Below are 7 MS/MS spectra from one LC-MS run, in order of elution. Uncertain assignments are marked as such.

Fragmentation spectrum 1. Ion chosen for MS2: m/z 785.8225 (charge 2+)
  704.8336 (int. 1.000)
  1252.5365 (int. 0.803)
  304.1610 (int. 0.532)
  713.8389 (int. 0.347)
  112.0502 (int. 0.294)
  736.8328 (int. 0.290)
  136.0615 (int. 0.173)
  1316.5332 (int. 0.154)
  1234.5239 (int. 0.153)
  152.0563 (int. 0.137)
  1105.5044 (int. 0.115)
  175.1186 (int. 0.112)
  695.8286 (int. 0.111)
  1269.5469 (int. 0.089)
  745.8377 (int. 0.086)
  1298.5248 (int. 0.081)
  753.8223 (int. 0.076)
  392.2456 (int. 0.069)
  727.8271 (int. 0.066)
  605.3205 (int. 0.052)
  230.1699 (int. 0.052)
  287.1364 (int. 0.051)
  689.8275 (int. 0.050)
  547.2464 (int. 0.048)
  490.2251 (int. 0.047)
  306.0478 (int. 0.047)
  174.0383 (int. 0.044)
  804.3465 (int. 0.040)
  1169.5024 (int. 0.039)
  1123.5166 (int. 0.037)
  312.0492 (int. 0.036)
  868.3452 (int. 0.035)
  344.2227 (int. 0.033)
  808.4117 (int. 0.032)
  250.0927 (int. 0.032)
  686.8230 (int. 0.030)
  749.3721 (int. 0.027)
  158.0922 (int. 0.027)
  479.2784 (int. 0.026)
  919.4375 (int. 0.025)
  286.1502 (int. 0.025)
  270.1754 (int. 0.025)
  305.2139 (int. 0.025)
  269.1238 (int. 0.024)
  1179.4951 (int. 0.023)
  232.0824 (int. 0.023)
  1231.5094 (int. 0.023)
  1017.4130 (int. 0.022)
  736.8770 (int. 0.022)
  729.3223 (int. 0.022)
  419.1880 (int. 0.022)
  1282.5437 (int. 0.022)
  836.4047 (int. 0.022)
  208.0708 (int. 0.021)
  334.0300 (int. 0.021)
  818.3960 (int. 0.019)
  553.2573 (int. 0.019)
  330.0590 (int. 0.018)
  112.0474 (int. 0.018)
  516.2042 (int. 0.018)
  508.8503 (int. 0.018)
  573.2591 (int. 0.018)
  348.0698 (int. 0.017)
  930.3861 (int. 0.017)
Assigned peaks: {"175.12": "y1", "304.16": "y2", "419.19": "y3", "490.23": "y4", "868.35": "y8", "392.25": "b1", "479.28": "b2", "158.09": "y1-NH3", "286.15": "y2-H2O", "287.14": "y2-NH3", "573.26": "y5-CH4SO", "804.35": "y8-CH4SO", "605.32": "b4-H3PO4", "749.37": "b6-H3PO4", "836.40": "b7-H3PO4", "1017.41": "b8-CH4SO", "1169.50": "b10-H3PO4", "736.83": "precursor-H3PO4²⁺", "753.82": "precursor-CH4SO²⁺", "305.21": "whole tag"}
Possible identities: {"(+304.21)-SSGS(+79.97)GSSM(+15.99)ADER": "95%"}
Intensity explained: 26%; Bonds covered: 7 of 11; Protein match: GRB2-associated-binding protein 1 (Gab1, Q9QYY0); Organism: Mus musculus

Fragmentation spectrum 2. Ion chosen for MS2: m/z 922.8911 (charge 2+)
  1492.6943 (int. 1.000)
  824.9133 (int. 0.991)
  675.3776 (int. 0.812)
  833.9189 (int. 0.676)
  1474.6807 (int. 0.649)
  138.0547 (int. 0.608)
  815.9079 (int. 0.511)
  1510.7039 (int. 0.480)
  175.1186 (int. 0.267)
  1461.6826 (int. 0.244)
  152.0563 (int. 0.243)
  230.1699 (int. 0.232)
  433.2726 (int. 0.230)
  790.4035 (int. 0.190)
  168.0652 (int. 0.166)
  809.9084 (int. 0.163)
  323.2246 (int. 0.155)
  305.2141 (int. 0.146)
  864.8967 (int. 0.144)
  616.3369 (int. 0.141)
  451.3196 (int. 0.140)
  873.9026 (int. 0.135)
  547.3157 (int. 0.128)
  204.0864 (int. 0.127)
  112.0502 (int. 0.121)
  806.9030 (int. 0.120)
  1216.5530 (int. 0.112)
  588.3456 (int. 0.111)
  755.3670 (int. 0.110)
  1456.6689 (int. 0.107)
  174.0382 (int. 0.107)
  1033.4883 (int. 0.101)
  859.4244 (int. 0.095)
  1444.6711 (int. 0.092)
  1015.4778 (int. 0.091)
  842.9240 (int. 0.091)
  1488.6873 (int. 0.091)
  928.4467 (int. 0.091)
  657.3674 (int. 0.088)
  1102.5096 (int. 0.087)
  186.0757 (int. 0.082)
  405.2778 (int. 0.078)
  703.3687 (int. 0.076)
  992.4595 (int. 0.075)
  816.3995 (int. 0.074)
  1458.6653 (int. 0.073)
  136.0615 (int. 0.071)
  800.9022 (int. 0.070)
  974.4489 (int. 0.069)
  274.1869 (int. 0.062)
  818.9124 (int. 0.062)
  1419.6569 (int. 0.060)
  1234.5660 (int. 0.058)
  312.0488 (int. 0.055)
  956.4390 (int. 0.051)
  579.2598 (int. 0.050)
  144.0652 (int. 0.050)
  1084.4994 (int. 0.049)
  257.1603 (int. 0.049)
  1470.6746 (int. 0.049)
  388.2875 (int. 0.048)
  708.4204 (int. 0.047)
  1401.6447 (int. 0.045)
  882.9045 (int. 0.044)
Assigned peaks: {"175.12": "y1", "274.19": "y2", "588.35": "y6", "675.38": "y7", "790.40": "y8", "433.27": "b1", "547.32": "b2", "257.16": "y2-NH3", "657.37": "y7-H2O", "859.42": "y9-H3PO4", "1033.49": "y11-H3PO4", "616.34": "b3-H3PO4", "703.37": "b4-H3PO4", "405.28": "a1", "873.90": "precursor-H3PO4²⁺", "305.21": "whole tag"}
Possible identities: {"(+304.21)-QNS(+79.97)SSS(+79.97)DSGGSIVR": "80%", "(+304.21)-QNS(+79.97)SS(+79.97)SDSGGSIVR": "10%", "(+304.21)-QNS(+79.97)SSSDS(+79.97)GGSIVR": "5%"}
The peaks do not settle the modification site.
Protein match: Epidermal growth factor receptor kinase substrate 8 (Eps8, Q08509); Organism: Mus musculus

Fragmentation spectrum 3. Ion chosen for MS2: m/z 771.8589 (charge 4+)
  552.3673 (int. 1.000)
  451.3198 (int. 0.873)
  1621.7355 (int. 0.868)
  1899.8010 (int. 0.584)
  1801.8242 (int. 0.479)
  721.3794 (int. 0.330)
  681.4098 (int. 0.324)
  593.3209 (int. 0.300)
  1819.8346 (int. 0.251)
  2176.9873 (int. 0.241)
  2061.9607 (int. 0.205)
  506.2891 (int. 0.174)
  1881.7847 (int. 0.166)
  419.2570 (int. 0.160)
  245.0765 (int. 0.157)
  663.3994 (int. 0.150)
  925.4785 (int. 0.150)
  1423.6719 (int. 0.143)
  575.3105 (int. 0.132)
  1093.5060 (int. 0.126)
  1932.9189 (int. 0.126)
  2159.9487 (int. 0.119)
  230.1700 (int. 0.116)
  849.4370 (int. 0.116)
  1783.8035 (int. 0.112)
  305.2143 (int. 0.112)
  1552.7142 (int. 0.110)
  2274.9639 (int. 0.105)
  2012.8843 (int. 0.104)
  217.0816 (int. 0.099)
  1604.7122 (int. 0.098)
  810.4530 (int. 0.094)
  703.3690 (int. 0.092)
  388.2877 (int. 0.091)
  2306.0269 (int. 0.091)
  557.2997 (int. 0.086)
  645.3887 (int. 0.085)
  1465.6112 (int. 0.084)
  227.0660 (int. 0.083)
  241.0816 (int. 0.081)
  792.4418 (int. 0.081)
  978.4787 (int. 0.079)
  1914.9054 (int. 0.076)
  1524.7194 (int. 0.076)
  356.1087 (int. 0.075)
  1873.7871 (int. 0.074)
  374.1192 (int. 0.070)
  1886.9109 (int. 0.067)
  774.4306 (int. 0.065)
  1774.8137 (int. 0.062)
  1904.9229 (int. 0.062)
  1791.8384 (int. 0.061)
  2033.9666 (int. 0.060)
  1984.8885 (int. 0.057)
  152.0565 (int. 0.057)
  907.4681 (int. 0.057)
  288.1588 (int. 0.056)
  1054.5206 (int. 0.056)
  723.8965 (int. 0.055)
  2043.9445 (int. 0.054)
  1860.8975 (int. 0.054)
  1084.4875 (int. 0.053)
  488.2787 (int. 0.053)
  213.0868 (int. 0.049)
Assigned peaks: {"451.32": "y1", "552.37": "y2", "681.41": "y3", "810.45": "y4", "925.48": "y5", "1054.52": "y6", "419.26": "b1", "506.29": "b2", "593.32": "b3", "721.38": "b4", "849.44": "b5", "978.48": "b6", "1093.51": "b7", "1423.67": "b10", "1552.71": "b11", "2159.95": "b16", "2274.96": "b17", "663.40": "y3-H2O", "792.44": "y4-H2O", "907.47": "y5-H2O", "488.28": "b2-H2O", "575.31": "b3-H2O", "703.37": "b4-H2O", "1621.74": "b12-H3PO4", "1819.83": "b14-H3PO4", "1899.80": "b14-H2O", "1932.92": "b15-H3PO4", "2012.88": "b15-H2O", "2061.96": "b16-H3PO4", "2176.99": "b17-H3PO4", "2306.03": "b18-H3PO4", "1524.72": "a11", "217.08": "int ED-CO", "227.07": "int ED-H2O", "245.08": "int ED", "356.11": "int EDE-H2O", "374.12": "int EDE", "305.21": "whole tag"}
Possible identities: {"(+304.21)-NSSQQEDSSRES(+79.97)PTLEDEETK(+304.21)": "90%", "(+304.21)-NSSQQEDSSRESPT(+79.97)LEDEETK(+304.21)": "5%"}
The peaks do not settle the modification site.
Intensity explained: 77%; Bonds covered: 15 of 20; Protein match: Remodeling and spacing factor 1 (Rsf1, E9PWW9); Organism: Mus musculus

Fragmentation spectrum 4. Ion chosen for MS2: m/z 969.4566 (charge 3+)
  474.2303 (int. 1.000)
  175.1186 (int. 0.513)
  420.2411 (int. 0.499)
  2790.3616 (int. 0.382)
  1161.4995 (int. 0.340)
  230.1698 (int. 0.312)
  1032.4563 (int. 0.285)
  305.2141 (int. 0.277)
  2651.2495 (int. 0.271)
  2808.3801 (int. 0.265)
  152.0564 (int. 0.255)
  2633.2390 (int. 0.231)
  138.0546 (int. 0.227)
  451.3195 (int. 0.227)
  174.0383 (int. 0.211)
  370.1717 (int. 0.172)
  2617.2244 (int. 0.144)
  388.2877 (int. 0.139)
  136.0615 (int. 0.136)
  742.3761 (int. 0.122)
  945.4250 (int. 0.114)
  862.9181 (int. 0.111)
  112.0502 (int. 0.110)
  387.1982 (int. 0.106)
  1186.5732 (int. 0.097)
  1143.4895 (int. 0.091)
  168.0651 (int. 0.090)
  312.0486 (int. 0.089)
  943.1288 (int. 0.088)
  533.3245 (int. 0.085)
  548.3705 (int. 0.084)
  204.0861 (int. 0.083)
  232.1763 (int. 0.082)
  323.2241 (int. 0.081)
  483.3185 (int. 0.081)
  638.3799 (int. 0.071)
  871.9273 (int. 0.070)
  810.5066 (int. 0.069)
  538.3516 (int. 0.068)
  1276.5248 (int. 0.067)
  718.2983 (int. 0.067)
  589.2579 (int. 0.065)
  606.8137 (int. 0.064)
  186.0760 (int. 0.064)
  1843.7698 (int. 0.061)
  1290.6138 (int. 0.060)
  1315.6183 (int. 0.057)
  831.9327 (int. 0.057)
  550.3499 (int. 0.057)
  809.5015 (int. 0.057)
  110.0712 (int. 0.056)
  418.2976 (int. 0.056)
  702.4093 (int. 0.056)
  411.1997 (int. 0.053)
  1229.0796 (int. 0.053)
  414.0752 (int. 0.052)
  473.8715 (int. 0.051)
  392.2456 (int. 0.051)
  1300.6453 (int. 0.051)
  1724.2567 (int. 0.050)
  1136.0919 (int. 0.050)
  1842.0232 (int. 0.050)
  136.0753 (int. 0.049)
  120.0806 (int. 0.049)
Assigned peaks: {"175.12": "y1", "387.20": "y3", "474.23": "y4", "589.26": "y5", "718.30": "y6", "945.43": "y9", "1032.46": "y10", "1161.50": "y11", "1276.52": "y12", "420.24": "b1", "533.32": "b2", "483.32": "b3²⁺", "2617.22": "b19", "370.17": "y3-NH3", "1143.49": "y11-H2O", "1843.77": "y18-H3PO4", "638.38": "b7-H3PO4²⁺", "702.41": "b8-H3PO4²⁺", "392.25": "a1", "305.21": "whole tag"}
Possible identities: {"(+304.21)-DLK(+304.21)GPSS(+79.97)QEDESGGLEDSPDR": "55%", "(+304.21)-DLK(+304.21)GPS(+79.97)SQEDESGGLEDSPDR": "45%"}
The peaks do not settle the modification site.
Protein match: Band 4.1-like protein 1 (Epb41l1, Q9Z2H5); Organism: Mus musculus

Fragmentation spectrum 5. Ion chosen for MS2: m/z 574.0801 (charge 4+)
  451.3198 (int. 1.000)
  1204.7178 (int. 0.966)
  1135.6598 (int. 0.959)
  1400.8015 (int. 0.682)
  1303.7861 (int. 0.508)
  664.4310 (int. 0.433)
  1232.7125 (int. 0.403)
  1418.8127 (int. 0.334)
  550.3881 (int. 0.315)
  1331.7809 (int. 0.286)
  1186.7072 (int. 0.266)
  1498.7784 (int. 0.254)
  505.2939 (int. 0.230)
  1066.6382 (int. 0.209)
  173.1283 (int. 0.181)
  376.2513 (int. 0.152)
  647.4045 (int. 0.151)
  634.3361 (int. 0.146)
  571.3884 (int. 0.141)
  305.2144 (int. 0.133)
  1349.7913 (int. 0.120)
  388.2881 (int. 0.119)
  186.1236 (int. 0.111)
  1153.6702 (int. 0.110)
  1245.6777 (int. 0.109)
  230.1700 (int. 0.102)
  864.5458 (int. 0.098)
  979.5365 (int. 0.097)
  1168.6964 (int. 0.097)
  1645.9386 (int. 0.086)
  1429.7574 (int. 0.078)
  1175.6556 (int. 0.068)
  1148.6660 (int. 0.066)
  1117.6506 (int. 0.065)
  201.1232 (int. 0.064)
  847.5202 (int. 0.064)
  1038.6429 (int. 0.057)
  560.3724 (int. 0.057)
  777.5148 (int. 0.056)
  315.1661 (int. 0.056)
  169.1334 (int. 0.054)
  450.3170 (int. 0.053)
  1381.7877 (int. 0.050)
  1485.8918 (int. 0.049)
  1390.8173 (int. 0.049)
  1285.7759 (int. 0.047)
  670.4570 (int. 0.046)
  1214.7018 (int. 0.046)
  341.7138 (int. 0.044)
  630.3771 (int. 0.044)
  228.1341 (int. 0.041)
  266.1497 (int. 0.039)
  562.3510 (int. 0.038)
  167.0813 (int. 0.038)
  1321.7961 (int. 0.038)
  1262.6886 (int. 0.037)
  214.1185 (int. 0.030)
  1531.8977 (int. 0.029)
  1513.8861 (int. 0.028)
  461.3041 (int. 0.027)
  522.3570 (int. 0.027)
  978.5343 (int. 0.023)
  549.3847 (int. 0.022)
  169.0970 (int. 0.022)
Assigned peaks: {"451.32": "y1", "550.39": "y2", "664.43": "y3", "777.51": "y4", "864.55": "y5", "376.25": "b1", "505.29": "b2", "634.34": "b3", "1066.64": "b4", "1429.76": "b7", "647.40": "y3-NH3", "847.52": "y5-NH3", "1135.66": "b5-H3PO4", "1232.71": "b6-H3PO4", "1331.78": "b7-H3PO4", "1418.81": "b8-H3PO4", "1498.78": "b8-H2O", "1531.90": "b9-H3PO4", "1645.94": "b10-H3PO4", "1038.64": "a4", "173.13": "int SI-CO", "186.12": "int NV-CO", "201.12": "int SI", "214.12": "int NV", "228.13": "int IN", "315.17": "int SIN", "562.35": "int EK(+304.21)", "305.21": "whole tag"}
Possible identities: {"(+304.21)-AEEK(+304.21)S(+79.97)PVSINVK(+304.21)": "95%"}
Intensity explained: 58%; Bonds covered: 9 of 11; Protein match: Cyclin-L1 (Ccnl1, Q52KE7); Organism: Mus musculus

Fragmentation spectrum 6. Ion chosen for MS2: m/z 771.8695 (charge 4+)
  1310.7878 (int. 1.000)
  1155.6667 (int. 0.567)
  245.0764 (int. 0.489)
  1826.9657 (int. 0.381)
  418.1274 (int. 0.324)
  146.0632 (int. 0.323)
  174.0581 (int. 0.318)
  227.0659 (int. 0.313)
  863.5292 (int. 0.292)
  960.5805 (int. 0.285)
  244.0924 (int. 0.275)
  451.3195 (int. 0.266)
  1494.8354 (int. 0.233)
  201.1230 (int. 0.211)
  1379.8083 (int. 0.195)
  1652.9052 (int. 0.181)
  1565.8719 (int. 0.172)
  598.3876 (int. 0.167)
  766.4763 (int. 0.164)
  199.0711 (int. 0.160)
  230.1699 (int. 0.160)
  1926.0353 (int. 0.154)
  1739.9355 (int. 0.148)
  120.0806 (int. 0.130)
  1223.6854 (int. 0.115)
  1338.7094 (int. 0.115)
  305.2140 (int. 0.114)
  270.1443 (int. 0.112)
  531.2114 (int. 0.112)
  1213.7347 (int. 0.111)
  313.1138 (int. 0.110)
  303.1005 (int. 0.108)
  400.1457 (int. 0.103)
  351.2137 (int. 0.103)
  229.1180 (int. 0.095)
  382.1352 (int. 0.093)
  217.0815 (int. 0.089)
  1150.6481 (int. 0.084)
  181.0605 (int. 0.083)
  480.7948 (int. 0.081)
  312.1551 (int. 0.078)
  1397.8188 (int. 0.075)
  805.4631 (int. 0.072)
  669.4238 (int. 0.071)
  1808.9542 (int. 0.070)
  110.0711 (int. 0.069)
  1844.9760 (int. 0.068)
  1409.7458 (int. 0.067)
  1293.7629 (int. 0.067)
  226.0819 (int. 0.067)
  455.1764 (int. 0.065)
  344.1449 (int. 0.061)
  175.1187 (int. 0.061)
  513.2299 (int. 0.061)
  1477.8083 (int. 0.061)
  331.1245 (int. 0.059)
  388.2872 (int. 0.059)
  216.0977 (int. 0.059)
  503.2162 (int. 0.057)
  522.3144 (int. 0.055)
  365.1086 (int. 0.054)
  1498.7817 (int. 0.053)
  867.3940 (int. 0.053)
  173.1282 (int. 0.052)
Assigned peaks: {"451.32": "y1", "598.39": "y2", "669.42": "y3", "766.48": "y4", "863.53": "y5", "960.58": "y6", "480.79": "y6²⁺", "1213.73": "y8", "1310.79": "y9", "174.06": "b1", "303.10": "b2", "418.13": "b3", "531.21": "b4", "1293.76": "y9-NH3", "1379.81": "y10-H3PO4", "1494.84": "y11-H3PO4", "1565.87": "y12-H3PO4", "1652.91": "y13-H3PO4", "1739.94": "y14-H3PO4", "1826.97": "y15-H3PO4", "1926.04": "y16-H3PO4", "146.06": "a1", "503.22": "a4", "173.13": "int SL-CO", "201.12": "int SL", "216.10": "int QS", "217.08": "int ED-CO", "227.07": "int ED-H2O", "229.12": "int DI", "244.09": "int DQ", "245.08": "int ED", "313.11": "int DQS-H2O", "331.12": "int DQS", "344.14": "int DID", "351.21": "int PPR", "120.08": "imm(F)", "305.21": "whole tag"}
Possible identities: {"(+42.01)-MEDIDQSSLVSSSADS(+79.97)PPRPPPAFK(+304.21)": "65%", "(+42.01)-MEDIDQSSLVSSS(+79.97)ADSPPRPPPAFK(+304.21)": "15%", "(+42.01)-MEDIDQSSLVSS(+79.97)SADSPPRPPPAFK(+304.21)": "5%", "none of these": "15%"}
The peaks do not settle the modification site.
Protein match: Reticulon-4 (Rtn4, Q99P72); Organism: Mus musculus

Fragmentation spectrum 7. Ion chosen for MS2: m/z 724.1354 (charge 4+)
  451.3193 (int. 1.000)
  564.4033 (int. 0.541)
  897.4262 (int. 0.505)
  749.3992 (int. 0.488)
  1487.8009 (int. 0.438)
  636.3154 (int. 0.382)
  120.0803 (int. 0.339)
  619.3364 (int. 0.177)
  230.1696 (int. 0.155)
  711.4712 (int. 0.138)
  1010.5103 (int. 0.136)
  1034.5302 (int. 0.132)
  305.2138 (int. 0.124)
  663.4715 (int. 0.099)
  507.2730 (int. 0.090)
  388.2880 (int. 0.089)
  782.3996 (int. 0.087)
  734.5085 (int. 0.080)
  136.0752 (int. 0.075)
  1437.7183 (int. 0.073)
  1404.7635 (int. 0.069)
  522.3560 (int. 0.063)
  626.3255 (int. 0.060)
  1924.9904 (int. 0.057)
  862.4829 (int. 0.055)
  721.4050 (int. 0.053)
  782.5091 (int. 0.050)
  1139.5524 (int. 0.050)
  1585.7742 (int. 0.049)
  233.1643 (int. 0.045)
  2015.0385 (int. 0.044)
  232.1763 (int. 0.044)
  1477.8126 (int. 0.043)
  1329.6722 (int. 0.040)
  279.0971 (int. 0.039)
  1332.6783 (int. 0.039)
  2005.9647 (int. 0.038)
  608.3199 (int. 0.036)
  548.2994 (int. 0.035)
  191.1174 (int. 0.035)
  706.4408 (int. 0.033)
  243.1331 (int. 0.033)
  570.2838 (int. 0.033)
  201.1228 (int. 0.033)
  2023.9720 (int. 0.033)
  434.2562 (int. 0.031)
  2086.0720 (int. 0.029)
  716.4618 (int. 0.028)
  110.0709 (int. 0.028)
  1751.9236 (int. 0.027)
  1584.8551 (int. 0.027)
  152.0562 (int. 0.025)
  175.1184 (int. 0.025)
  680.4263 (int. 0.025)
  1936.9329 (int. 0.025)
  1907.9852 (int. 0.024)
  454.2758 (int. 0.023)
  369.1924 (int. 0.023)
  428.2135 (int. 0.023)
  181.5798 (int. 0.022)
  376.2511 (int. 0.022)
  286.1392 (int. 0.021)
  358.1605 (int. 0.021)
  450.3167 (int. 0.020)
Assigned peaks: {"451.32": "y1", "564.40": "y2", "711.47": "y3", "782.51": "y4", "626.33": "y20⁴⁺", "507.27": "b2", "636.32": "b3", "749.40": "b4", "862.48": "b5", "1034.53": "b7", "1404.76": "b10", "1585.77": "b11", "1487.80": "b11-H3PO4", "1584.86": "b12-H3PO4", "1936.93": "b15-NH3", "608.32": "a3", "721.41": "a4", "243.13": "int EL", "286.14": "int LGD", "358.16": "int DEL", "120.08": "imm(F)", "305.21": "whole tag"}
Possible identities: {"(+304.21)-SDELLGDLTRT(+79.97)PPSSSAAFLK(+304.21)": "80%", "(+304.21)-SDELLGDLT(+79.97)RTPPSSSAAFLK(+304.21)": "5%", "none of these": "15%"}
The peaks do not settle the modification site.
Protein match: Pleckstrin homology-like domain family B member 2 (Phldb2, Q8K1N2); Organism: Mus musculus
Probably co-isolated: (+304.21)-ENAYDLEANLAVLK(+304.21)/3 at m/z 724.41, with b2 548.30, b3 619.34, y3 663.47, y4 734.51, b4 782.40, b5 897.43, b6 1010.51, b7 1139.55, b10 1437.72

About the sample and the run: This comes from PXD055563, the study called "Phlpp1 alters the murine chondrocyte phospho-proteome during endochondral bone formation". Organism: Mus musculus. Sample conditions: material: chondrocytes; extract: phosphopeptide enriched (Fe-NTA); fraction: 02. Peptides were produced with trypsin as the protease. Data acquired on Orbitrap Fusion Lumos.